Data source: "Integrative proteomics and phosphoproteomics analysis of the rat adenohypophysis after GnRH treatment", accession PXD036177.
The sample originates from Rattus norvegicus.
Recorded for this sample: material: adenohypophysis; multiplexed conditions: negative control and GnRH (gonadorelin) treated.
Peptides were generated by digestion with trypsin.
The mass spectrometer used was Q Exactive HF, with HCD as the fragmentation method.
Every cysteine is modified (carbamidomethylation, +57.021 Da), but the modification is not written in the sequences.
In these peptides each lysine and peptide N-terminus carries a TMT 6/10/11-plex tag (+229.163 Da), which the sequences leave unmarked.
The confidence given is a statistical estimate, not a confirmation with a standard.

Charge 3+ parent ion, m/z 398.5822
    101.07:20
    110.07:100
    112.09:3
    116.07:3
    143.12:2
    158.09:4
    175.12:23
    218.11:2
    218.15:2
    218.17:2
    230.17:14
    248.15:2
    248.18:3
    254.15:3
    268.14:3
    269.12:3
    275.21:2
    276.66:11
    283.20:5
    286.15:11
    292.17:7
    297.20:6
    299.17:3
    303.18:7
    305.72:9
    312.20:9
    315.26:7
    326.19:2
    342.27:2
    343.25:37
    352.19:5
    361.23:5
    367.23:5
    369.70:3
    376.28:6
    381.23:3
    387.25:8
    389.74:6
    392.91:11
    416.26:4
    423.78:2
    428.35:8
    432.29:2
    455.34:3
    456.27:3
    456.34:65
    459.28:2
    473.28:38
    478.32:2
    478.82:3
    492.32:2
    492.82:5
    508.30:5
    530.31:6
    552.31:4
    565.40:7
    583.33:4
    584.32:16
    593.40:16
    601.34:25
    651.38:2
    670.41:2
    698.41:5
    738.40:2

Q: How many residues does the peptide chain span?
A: Number of residues: 8.

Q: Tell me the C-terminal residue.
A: R, that is, arginine.

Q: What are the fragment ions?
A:
110.07 → imm. H
456.34 → b2
473.28 → y4
343.25 → b1
601.34 → y5
175.12 → y1
101.07 → imm. Q
593.40 → b3
584.32 → y5-NH3
230.17 → tag ion
286.15 → y2-NH3
392.91 → prec-NH3^3
428.35 → a2
303.18 → y2
315.26 → a1
565.40 → a3
389.74 → b5^2
297.20 → b3^2
361.23 → b4^2
416.26 → y3
158.09 → y1-NH3
299.17 → internal QGI
369.70 → y6^2
112.09 → imm. R-NH3
381.23 → b5-NH3^2
738.40 → y6

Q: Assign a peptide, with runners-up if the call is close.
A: LLHQGIQR
How sure: firm